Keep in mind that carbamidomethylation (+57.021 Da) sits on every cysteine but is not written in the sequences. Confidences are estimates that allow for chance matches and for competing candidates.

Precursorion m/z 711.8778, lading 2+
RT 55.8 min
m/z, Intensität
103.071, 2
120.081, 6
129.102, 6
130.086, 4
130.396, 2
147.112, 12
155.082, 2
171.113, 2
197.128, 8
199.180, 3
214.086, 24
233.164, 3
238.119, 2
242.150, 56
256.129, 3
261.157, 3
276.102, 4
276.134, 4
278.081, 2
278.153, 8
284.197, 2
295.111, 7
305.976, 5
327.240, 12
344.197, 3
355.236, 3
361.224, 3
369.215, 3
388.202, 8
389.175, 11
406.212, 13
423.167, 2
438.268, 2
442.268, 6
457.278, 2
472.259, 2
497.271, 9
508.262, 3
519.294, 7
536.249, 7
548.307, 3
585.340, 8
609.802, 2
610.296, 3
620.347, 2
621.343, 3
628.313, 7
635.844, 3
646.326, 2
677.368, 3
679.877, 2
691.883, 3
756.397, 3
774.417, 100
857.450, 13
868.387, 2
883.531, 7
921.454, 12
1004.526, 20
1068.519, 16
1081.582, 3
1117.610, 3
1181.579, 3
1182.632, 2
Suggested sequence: AGLIFM[Oxidation]PGTIQMK
How sure: secure
Other possibilities: none
Modified residues: oxidation on M6
Formula: C64H107N15O17S2
Theoretical neutral mass: 1421.7411 Da
Bonds covered: 10 of 12
Neutral mass: 1421.741 Da
What each peak is:
- 147.112: y1
- 278.153: y2
- 406.212: y3
- 519.294: y4
- 620.347: y5
- 677.368: y6
- 774.417: y7
- 921.454: y8
- 1068.519: y9
- 242.150: b3
- 355.236: b4
- 129.102: y1-H2O
- 130.086: y1-NH3
- 388.202: y3-H2O
- 756.397: y7-H2O
- 857.450: y8-CH4SO
- 1004.526: y9-CH4SO
- 1117.610: y10-CH4SO
- 585.340: b6-CH4SO
- 327.240: a4
- 679.877: prec-CH4SO++
- 155.082: PG internal
- 171.113: GL internal
- 233.164: IF-CO internal
- 238.119: PGT-H2O internal
- 256.129: PGT internal
- 261.157: IF internal
- 284.197: GLI internal
- 295.111: FM[Oxidation] internal
- 369.215: PGTI internal
- 497.271: PGTIQ internal
- 628.313: PGTIQM internal
- 120.081: imm. F

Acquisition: The sample originates from Homo sapiens. Recorded for this sample: run type: fraction series; material: kidney cortex biopsy, pooled; fraction: gel slice 12. enzyme=trypsin. The instrument used was Q Exactive HF.